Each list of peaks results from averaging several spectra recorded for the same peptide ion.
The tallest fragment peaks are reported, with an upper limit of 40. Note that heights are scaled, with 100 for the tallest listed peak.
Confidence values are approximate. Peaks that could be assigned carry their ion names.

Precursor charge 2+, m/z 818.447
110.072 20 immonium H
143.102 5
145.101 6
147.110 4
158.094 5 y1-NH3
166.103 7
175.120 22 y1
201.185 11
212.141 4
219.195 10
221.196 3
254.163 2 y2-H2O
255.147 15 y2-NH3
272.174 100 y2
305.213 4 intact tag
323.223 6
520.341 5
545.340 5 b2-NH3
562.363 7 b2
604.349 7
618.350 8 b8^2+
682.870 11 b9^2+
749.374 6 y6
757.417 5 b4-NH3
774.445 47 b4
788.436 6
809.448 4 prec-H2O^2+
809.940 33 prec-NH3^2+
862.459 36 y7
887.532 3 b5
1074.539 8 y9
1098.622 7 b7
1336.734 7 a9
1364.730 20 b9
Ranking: {"[iTRAQ8plex]-TRPDLPNHEPR": 0.99}
Chemical formula: C63[13C]7H114N23[15N]O21
Monoisotopic mass: 1634.8796 Da
Bonds covered: 7 of 10
Order not fixed by the main ion series: T1-R2, P3-D4, P6-N7

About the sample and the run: The biological source of the sample is Escherichia coli. Note that fragmentation was by HCD.